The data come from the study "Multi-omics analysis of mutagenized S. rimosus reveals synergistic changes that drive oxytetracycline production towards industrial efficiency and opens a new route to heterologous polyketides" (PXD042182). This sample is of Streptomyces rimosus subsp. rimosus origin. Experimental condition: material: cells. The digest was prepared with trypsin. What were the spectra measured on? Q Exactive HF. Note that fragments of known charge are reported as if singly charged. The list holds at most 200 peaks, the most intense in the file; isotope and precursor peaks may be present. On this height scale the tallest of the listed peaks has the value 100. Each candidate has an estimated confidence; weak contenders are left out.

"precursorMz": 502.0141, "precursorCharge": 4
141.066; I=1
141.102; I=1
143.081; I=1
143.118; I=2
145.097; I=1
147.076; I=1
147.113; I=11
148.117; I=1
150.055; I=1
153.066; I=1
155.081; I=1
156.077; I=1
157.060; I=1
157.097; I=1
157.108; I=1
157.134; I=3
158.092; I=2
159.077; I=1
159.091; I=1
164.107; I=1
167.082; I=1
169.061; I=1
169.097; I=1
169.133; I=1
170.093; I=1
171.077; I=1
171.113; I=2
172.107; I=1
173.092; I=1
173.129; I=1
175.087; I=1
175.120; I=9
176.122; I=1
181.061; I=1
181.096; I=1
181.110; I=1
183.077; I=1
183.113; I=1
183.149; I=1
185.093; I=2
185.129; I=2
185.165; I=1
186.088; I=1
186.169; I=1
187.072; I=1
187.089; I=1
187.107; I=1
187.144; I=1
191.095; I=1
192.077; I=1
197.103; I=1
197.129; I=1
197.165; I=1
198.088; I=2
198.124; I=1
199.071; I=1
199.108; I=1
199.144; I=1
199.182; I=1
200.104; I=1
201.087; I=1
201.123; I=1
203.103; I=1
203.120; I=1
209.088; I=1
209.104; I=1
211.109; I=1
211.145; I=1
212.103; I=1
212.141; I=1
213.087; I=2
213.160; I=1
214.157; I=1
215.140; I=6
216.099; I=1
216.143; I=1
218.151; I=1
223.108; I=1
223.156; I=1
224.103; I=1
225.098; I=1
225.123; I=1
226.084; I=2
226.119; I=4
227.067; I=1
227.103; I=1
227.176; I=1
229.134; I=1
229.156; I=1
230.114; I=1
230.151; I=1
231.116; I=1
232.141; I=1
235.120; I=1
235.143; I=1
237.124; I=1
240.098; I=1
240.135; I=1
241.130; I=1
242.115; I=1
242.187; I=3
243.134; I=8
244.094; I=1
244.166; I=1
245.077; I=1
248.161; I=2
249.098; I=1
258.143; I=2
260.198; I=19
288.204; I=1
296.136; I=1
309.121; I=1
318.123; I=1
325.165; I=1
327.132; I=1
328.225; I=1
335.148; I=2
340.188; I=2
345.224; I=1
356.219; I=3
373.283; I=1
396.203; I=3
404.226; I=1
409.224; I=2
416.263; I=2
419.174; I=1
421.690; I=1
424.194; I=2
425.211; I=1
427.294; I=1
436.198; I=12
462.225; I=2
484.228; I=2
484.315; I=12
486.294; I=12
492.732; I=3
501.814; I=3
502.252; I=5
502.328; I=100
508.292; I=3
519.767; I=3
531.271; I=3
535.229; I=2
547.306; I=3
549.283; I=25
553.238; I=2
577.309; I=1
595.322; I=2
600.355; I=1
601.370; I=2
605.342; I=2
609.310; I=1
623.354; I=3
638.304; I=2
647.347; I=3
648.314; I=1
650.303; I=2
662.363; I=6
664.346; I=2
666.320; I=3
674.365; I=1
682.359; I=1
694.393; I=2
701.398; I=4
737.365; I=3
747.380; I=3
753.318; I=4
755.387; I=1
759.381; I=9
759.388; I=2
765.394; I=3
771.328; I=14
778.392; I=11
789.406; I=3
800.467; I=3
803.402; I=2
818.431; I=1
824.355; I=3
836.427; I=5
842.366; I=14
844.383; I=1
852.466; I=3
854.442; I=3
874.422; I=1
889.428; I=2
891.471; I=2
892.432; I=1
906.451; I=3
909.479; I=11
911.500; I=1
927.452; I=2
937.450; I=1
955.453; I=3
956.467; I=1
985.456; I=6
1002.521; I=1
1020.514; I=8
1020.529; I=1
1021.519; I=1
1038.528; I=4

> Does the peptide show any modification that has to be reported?
No modification to report.

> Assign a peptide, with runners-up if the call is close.
VASHISSTAIEGGTAHPELK
Confidence in the match: 0.99

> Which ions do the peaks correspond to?
147.113 (y1) | 260.198 (y2) | 486.294 (y4) | 623.354 (y5) | 694.393 (y6) | 852.466 (y8) | 909.479 (y9) | 1038.528 (y10) | 519.767 (y10++) | 171.113 (b2) | 258.143 (b3) | 508.292 (b5) | 595.322 (b6) | 682.359 (b7) | 854.442 (b9) | 242.187 (y2-H2O) | 605.342 (y5-H2O) | 891.471 (y9-H2O) | 1020.514 (y10-H2O) | 240.135 (b3-H2O) | 664.346 (b7-H2O) | 765.394 (b8-H2O) | 836.427 (b9-H2O) | 143.118 (a2) | 230.151 (a3) | 198.088 (int(GGT-H2O)) | 212.103 (int(GTA-H2O)) | 216.099 (int(GGT)) | 226.084 (int(EGG-H2O)) | 230.114 (int(GTA)) | 244.094 (int(EGG)) | 296.136 (int(ASH)) | 340.188 (int(PEL)) | 409.224 (int(ASHI)) | 148.117 (y1 iso1) | 1021.519 (y10-H2O iso1)

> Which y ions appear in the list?
y1, y2, y4, y5, y6, y8, y9 and y10.

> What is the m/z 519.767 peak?
Peak at m/z 519.767, assigned y10++: the last 10 residues (EGGTAHPELK), charge 2+.

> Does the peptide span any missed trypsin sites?
No, none.

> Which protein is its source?
Cyclic dehypoxanthine futalosine synthase (mqnE2, A0ABY3Z4A0), residues 375 to 394.